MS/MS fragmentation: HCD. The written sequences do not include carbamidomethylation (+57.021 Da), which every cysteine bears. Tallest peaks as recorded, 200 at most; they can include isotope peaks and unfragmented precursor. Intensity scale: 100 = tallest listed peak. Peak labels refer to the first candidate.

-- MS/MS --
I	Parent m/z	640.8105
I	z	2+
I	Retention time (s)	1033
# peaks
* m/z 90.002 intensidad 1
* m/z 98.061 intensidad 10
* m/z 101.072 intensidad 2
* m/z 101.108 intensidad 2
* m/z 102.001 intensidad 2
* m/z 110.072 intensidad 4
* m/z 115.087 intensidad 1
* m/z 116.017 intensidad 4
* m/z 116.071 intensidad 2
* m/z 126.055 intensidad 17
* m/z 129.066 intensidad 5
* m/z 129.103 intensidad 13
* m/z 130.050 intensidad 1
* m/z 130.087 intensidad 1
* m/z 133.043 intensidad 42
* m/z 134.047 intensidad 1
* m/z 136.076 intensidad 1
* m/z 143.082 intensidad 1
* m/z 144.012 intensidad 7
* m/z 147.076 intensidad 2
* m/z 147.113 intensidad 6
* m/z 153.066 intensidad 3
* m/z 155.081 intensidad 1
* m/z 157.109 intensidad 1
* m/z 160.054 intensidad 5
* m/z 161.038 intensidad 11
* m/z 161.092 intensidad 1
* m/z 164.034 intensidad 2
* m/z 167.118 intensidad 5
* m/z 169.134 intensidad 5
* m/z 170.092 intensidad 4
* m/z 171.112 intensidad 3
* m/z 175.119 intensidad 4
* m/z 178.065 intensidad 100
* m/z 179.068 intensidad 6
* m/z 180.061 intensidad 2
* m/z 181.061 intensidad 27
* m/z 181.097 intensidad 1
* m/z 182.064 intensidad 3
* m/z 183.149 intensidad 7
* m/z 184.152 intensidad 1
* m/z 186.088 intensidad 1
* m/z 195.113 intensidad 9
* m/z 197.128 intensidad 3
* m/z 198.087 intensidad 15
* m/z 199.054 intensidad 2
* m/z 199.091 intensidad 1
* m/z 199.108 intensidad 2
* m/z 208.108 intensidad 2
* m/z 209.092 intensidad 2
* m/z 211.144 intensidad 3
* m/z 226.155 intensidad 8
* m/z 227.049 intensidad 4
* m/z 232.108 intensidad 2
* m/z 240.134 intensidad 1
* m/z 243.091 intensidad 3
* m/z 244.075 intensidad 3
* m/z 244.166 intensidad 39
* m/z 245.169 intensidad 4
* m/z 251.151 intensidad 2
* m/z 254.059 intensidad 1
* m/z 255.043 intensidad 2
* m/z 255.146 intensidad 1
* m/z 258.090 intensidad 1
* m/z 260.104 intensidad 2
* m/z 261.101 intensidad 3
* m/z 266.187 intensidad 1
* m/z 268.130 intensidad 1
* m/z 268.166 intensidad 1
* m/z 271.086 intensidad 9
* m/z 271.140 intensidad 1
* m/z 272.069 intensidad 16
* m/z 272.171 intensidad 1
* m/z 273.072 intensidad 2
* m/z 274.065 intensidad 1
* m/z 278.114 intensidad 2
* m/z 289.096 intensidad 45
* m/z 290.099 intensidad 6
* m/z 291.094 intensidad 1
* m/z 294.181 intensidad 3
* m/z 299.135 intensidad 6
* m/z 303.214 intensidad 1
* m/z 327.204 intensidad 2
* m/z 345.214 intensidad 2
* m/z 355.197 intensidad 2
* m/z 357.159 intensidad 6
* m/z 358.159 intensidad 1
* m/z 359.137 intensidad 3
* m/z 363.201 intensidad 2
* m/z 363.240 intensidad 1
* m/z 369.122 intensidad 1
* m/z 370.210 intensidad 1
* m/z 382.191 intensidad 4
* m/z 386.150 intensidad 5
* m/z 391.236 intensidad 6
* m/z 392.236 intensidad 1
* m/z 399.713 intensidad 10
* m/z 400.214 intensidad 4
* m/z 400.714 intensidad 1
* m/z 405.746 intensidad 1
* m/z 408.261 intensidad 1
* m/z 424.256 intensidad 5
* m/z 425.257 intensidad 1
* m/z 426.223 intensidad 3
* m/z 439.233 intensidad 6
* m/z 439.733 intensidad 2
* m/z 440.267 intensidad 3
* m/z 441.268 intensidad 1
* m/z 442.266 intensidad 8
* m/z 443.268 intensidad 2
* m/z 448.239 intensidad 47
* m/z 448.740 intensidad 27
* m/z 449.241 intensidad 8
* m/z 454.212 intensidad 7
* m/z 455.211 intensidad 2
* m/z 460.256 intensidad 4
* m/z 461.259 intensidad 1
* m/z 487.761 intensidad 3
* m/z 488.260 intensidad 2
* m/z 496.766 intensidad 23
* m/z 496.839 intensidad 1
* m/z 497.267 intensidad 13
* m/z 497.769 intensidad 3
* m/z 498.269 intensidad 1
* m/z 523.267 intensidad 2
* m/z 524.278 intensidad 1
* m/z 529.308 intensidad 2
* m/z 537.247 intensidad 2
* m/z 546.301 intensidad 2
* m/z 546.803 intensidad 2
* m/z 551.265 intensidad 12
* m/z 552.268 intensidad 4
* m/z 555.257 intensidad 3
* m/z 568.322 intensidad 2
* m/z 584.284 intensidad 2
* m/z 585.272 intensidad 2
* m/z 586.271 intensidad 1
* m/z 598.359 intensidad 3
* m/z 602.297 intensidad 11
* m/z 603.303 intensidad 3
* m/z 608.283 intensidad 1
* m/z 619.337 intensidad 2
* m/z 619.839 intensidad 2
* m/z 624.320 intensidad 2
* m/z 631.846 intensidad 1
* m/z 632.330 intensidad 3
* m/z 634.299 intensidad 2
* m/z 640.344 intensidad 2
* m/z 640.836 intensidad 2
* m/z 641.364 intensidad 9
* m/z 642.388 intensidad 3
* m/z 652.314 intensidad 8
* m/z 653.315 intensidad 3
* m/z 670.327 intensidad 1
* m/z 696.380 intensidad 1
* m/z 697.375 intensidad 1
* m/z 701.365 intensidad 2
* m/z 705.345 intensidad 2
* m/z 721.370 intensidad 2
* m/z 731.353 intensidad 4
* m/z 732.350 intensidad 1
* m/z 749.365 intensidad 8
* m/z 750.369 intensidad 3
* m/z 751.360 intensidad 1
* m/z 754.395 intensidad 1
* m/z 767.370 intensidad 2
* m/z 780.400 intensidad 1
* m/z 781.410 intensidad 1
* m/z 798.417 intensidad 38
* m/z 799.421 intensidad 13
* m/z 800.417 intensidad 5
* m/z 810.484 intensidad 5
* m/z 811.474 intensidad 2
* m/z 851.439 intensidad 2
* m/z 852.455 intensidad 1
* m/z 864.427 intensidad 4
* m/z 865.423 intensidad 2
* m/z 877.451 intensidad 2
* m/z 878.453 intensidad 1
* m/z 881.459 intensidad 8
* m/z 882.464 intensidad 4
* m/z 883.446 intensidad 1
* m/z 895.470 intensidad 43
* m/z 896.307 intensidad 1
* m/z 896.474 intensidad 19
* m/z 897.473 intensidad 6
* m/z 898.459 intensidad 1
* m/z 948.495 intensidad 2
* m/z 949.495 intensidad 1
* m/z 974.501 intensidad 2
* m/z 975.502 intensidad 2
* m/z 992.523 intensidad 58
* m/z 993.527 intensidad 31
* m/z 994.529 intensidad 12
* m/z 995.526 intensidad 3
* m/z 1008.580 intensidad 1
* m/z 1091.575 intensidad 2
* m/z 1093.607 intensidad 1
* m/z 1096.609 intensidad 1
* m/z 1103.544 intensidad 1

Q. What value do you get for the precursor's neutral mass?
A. That works out to 1279.606 Da: (m/z − 1.00728) × 2.

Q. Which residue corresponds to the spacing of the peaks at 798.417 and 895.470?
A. Measured gap 97.053 versus residue mass 97.053: a match to proline (P).

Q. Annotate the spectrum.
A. imm. Q = 101.072, imm. K = 101.108, y_1-H2O = 129.103, y_1-NH3 = 130.087, a_1 = 133.043, a_1 iso1 = 134.047, y_1 = 147.113, internal PP-CO = 167.118, internal PV-CO = 169.134, internal PT-CO = 171.112, internal PT-H2O = 181.097, internal PP = 195.113, internal PV = 197.128, internal PT = 199.108, y_2-H2O = 226.155, y_2 = 244.166, y_2 iso1 = 245.169, internal CP = 258.090, a_2 = 261.101, b_2-H2O = 271.086, b_2-NH3 = 272.069, b_2-NH3 iso1 = 273.072, b_2 = 289.096, b_2 iso1 = 290.099, internal PPV = 294.181, y_3-H2O = 327.204, y_3 = 345.214, internal PVC = 357.159, internal PVC iso1 = 358.159, internal CPT = 359.137, b_3-NH3 = 369.122, b_3 = 386.150, internal PPPV = 391.236, y_7++ = 399.713, y_7++ iso1 = 400.214, y_7++ iso2 = 400.714, y_4-H2O = 424.256, y_4-H2O iso1 = 425.257, y_8-H2O++ = 439.233, y_8-H2O++ iso1 = 439.733, y_4 = 442.266, y_4 iso1 = 443.268, y_8++ = 448.239, y_8++ iso1 = 448.740, y_8++ iso2 = 449.241, internal PPVC = 454.212, internal PPVC iso1 = 455.211, y_9-H2O++ = 487.761, y_9-H2O++ iso1 = 488.260, y_9++ = 496.766, y_9++ iso1 = 497.267, y_9++ iso2 = 497.769, y_9++ iso3 = 498.269, internal PPPVC = 551.265, internal PPPVC iso1 = 552.268, internal PVCPT = 555.257, y_5-H2O = 584.284, y_5-NH3 = 585.272, y_5-NH3 iso1 = 586.271, y_5 = 602.297, y_5 iso1 = 603.303, internal PPVCPT = 652.314, internal PPVCPT iso1 = 653.315, y_6 = 701.365, y_7-H2O = 780.400, y_7 = 798.417, y_7 iso1 = 799.421, y_7 iso2 = 800.417, y_8 = 895.470, y_8 iso1 = 896.474, y_8 iso2 = 897.473, y_9 = 992.523, y_9 iso1 = 993.527, y_9 iso2 = 994.529, y_9 iso3 = 995.526

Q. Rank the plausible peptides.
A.
1. CQPPPVCPTPK 99%